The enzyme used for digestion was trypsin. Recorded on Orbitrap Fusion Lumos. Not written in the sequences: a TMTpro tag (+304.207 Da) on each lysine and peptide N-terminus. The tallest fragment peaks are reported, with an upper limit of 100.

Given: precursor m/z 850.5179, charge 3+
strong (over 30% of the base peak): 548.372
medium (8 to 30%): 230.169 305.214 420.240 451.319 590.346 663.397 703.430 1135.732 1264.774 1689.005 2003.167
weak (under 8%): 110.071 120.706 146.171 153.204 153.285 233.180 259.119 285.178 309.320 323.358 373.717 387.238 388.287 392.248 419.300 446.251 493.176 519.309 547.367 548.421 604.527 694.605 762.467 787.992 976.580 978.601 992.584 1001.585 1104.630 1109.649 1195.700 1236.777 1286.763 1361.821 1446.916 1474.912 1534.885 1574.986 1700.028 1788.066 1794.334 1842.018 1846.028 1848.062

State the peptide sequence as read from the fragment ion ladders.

Charge 3+ and m/z 850.5179 put the neutral mass of the precursor at 2548.532 Da.

We read the y series from the C-terminus, starting from water plus a proton (19.018):
y1 451.319: +432.301 = K(+304.21)
y2 548.372: +97.053 = P
y3 663.397: +115.025 = D
y4 762.467: +99.070 = V
Step from the final y ion to the whole peptide (MH+): 1787.07 = a stretch of undetermined residues

b series | from N-terminus | start H+ (1.007):
b1 420.240: +419.233 = D with the terminal +304.21
b2 519.309: +99.069 = V
b3 590.346: +71.037 = A
b4 703.430: +113.084 = L/I
b5 1135.732: +432.302 = K(+304.21)
b6 1264.774: +129.042 = E
b7 1361.821: +97.047 = P
b8 1474.912: +113.091 = L/I
b10 1689.005: +214.093 = tentatively D + V, order unknown
b11 1788.066: +99.061 = V

From these steps alone: DVALKEPL[214.093 Da]VVDPK. L = Leu or Ile.

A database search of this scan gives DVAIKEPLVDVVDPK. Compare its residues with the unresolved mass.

The gap of 214.093 is VD, calculated 214.095.
Its calculated mass is 2548.530 Da, and the precursor gives 2548.532.

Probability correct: 99%
Ions assigned:
m/z 548.372: y2
m/z 1264.774: b6
m/z 420.240: b1
m/z 451.319: y1
m/z 590.346: b3
m/z 1135.732: b5
m/z 1689.005: b10
m/z 663.397: y3
m/z 703.430: b4
m/z 305.214: intact tag
m/z 519.309: b2
m/z 1361.821: b7
m/z 1474.912: b8
m/z 762.467: y4
m/z 1001.585: b13^2
m/z 392.248: a1
m/z 1788.066: b11
m/z 1236.777: a6
m/z 992.584: b13-H2O^2
m/z 1446.916: a8